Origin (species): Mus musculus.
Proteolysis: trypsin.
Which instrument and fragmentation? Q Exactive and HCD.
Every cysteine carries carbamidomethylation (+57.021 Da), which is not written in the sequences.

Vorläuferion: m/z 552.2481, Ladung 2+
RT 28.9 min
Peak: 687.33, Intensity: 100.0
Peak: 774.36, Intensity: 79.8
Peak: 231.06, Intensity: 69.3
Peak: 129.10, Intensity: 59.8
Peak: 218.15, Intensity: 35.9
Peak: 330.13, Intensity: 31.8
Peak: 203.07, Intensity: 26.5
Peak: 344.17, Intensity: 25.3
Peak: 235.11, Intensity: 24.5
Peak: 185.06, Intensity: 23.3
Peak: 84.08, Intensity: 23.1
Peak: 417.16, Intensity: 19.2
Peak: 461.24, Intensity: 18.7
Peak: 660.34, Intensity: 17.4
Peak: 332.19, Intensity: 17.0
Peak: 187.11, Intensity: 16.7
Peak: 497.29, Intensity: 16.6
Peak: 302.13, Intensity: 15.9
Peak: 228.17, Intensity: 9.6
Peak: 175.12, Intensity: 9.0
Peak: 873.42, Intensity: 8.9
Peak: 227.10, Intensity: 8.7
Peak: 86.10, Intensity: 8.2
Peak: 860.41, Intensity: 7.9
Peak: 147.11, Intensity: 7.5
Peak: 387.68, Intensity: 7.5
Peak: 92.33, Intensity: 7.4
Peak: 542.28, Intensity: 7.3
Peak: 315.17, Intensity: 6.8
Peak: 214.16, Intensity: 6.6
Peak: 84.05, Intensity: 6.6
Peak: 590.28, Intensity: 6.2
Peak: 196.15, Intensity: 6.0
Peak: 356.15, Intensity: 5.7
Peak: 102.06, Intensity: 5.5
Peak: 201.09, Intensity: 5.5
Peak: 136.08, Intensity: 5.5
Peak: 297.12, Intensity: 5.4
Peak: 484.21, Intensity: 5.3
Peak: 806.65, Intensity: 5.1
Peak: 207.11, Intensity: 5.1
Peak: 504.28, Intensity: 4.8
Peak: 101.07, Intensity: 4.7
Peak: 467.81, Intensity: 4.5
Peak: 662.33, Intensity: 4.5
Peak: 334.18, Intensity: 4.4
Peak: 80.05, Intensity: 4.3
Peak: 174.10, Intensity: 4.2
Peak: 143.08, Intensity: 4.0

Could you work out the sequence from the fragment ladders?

Precursor record: m/z 552.2481 | charge 2+ | neutral mass 1102.482 Da.

y ladder (C-terminus first), start = water + proton (19.018):
y1 147.11: +128.09 = K
y3 332.19: +185.08 = possibly A + N, or G + Q (order not shown)
y4 461.24: +129.05 = E
y5 590.28: +129.04 = E
y6 687.33: +97.05 = P
y7 774.36: +87.03 = S
The whole peptide (MH+) lies 329.13 above the last y ion, matching a gap that this step does not resolve

Reading from the N-terminal end, the b series starts at a proton (1.007):
b2 231.06: +230.05 = a gap consistent with D + D
b3 330.13: +99.07 = V
b4 417.16: +87.03 = S

Reading, N- to C-terminus: [230.05]VSPEE[185.08]K (unresolved stretches are given as masses).

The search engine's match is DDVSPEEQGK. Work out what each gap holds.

DD accounts for the 230.05 gap (calc. 230.054).
QG accounts for the 185.08 gap (calc. 185.080).
Peptide mass: 1102.478 Da (calculated).

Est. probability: 99%
Peak assignments: 84.05 = imm E-H2O; 84.08 = imm K-NH3; 101.07 = imm Q; 102.06 = imm E; 129.10 = y1-H2O; 147.11 = y1; 187.11 = y2-NH3; 203.07 = a2; 227.10 = internal PE; 231.06 = b2; 302.13 = a3; 315.17 = y3-NH3; 330.13 = b3; 332.19 = y3; 344.17 = y6 2+; 356.15 = internal PEE; 387.68 = y7 2+; 417.16 = b4; 461.24 = y4; 590.28 = y5; 687.33 = y6; 774.36 = y7